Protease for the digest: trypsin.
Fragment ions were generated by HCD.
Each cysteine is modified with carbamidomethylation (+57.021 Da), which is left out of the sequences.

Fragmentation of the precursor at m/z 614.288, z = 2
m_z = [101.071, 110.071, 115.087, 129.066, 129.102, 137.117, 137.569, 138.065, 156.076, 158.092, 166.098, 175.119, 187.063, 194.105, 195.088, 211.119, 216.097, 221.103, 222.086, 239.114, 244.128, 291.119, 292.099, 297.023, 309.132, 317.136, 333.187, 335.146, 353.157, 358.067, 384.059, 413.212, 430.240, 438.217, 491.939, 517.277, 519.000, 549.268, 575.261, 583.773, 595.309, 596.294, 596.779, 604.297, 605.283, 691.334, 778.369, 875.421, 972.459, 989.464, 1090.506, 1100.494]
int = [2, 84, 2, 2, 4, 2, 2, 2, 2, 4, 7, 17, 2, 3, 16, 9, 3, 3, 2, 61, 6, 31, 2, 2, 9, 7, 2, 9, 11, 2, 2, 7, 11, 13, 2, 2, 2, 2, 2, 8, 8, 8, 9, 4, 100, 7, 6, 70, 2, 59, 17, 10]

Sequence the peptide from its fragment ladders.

The neutral mass calculated from the precursor m/z 614.288 and charge 2+ is 1226.561 Da.

From a start of water plus a proton (19.018), the y ions read from the C-terminal end:
y1 175.119: +156.101 = R
y3 333.187: +158.068 = maybe A + S, or G + T; order not shown
y4 430.240: +97.053 = P
y5 517.277: +87.037 = S
y6 604.297: +87.020 = S
y7 691.334: +87.037 = S
y8 778.369: +87.035 = S
y9 875.421: +97.052 = P
y10 989.464: +114.043 = N
y11 1090.506: +101.042 = T
From: last y ion; to: whole peptide (MH+); difference: 137.06 = H

Reading from the N-terminal end, the b series starts at a proton (1.007):
b2 239.114: +238.107 = maybe H + T; order not shown
b3 353.157: +114.043 = N

Reading, N- to C-terminus: HTNPSSSSP<158.068>R (unresolved stretches are given as masses).

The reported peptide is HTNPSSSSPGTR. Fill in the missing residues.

GT weighs 158.069, for the gap of 158.068.
Its calculated mass is 1226.564 Da, and the precursor gives 1226.561.

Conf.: 0.99
Annotation: y1 (175.12) | y3 (333.19) | y4 (430.24) | y5 (517.28) | y6 (604.30) | y7 (691.33) | y8 (778.37) | y9 (875.42) | y9 2+ (438.22) | y10 (989.46) | y11 (1090.51) | b2 (239.11) | b3 (353.16) | y1-NH3 (158.09) | y4-NH3 (413.21) | b2-H2O (221.10) | b3-H2O (335.15) | a2 (211.12) | precursor-H2O 2+ (605.28) | int TN (216.10) | imm H (110.07)